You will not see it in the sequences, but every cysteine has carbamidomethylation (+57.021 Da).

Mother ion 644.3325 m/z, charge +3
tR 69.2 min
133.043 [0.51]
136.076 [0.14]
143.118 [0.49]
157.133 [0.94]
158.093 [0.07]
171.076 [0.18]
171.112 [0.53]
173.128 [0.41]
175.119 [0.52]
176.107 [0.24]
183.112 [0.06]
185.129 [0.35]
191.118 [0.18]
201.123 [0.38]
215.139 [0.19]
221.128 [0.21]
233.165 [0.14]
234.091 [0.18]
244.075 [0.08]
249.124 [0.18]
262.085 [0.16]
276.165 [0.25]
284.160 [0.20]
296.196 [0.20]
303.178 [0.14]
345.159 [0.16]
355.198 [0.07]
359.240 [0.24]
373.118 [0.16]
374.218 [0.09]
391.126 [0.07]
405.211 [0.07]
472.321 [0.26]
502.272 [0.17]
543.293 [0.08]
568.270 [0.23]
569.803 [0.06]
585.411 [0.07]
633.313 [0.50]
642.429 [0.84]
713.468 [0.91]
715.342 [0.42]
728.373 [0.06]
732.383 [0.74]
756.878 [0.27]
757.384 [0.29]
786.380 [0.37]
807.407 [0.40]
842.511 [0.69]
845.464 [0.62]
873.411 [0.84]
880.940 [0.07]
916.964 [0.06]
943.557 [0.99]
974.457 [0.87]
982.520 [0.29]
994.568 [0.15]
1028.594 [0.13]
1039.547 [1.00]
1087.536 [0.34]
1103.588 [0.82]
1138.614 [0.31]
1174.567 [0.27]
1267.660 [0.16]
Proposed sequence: VAFTGSTEVGHLVMQAAGR [99%]
Modified residues: none
Elemental formula: C83H135N25O26S
Theoretical neutral mass: 1929.9731 Da
Bond coverage: 15 of 18
Protein: Omega-crystallin (DPMN_137936, A0A9D4G6D6)
Residues the ladder does not order: V1-A2, S6-T7, A17-G18
What each peak is:
- y(10), 1039.547
- y(7), 732.383
- y(8), 845.464
- b(2), 171.112
- y(1), 175.119
- y(6), 633.313
- a(2), 143.118
- y(16) 2+, 807.407
- y(11), 1138.614
- y(9), 982.520
- y(15) 2+ 13C, 757.384
- y(15) 2+, 756.878
- y(5), 502.272
- y(12), 1267.660
- y(3), 303.178
- y(4), 374.218
- y(1)-NH3, 158.093
- y(17) 2+, 880.940
- y(14) 2+, 728.373
Probable co-eluting peptide: LSLTSAFYETR (2+, m/z 644.33): b(2) 201.123, y(2) 276.165, y(3) 405.211, y(4) 568.270, y(5) 715.342, y(6) 786.380, y(7) 873.411, y(8) 974.457, y(9) 1087.536, y(10) 1174.567

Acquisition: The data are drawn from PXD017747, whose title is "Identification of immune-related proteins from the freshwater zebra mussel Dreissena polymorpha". The sample was obtained from Dreissena polymorpha. The proteins underwent trypsin digestion. Acquired on Q Exactive HF.